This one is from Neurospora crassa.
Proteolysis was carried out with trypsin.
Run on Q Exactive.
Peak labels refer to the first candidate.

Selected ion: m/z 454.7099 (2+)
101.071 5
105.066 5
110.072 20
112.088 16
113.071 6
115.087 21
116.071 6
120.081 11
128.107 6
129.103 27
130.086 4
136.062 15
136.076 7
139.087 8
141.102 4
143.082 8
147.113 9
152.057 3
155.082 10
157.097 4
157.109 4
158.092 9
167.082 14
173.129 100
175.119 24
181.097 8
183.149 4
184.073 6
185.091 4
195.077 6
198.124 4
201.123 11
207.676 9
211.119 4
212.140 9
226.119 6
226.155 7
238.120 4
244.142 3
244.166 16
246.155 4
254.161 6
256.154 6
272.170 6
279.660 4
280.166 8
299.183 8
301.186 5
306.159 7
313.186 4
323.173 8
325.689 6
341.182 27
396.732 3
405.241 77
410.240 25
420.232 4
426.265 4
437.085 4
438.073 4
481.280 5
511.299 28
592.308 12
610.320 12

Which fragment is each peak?
y1-H2O: 129.103
y1-NH3: 130.086
y1: 147.113
a2: 173.129
b2: 201.123
y2-H2O: 226.155
y2: 244.166
y3-H3PO4: 313.186
y4-H3PO4: 410.240
y5-H3PO4: 481.280
y6-H3PO4: 610.320

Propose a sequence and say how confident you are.
SIEAPS[Phospho]PK
Match confidence: 0.99
Next best: none in contention

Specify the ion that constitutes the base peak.
The ion observed at m/z 173.129 is a2. It represents the first 2 residues (SI), charge 1+, minus CO.

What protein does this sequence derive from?
E3 ubiquitin-protein ligase UBR1-like winged-helix domain-containing protein (NCU02609, V5IP88), residues 478 to 485.

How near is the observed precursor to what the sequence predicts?
The expected m/z is 454.7099, making the error 0.0 ppm.